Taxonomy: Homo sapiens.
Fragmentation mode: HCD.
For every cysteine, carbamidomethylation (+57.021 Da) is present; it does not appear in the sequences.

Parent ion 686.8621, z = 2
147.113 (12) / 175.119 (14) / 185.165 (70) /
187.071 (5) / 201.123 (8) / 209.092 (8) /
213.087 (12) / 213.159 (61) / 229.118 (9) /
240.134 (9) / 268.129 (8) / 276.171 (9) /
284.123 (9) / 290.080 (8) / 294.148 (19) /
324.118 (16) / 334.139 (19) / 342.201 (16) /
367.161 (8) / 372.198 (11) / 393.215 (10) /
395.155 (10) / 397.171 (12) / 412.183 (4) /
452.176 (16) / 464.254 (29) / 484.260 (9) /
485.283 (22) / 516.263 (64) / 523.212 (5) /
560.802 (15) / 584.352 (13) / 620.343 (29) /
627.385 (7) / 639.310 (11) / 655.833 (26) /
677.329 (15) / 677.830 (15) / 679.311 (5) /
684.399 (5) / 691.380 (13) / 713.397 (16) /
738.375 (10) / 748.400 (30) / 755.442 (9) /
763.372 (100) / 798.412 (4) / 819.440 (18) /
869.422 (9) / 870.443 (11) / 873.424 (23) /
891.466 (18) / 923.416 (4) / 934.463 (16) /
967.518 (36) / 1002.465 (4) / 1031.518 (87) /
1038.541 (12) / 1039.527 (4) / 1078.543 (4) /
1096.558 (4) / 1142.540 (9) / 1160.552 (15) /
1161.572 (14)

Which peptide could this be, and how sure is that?
LVEPDAGAGVAVM[Oxidation]K
Posterior probability: 99%
Alternatives: none found

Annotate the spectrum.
{"1031.52": "y11", "185.17": "a2", "516.26": "y11++", "213.16": "b2", "967.52": "y11-CH4SO", "748.40": "y8", "620.34": "y6", "464.25": "y4", "294.15": "y2", "819.44": "y9", "342.20": "b3", "934.46": "y10", "1160.55": "y12", "691.38": "y7", "147.11": "y1", "213.09": "int PD", "393.22": "y3", "484.26": "y11-CH4SO++", "1142.54": "y12-H2O", "229.12": "int VE", "284.12": "int PDA", "755.44": "y9-CH4SO", "201.12": "int VE-CO", "627.39": "y7-CH4SO", "684.40": "y8-CH4SO", "187.07": "int DA", "412.18": "int PDAGA", "1096.56": "y12-CH4SO"}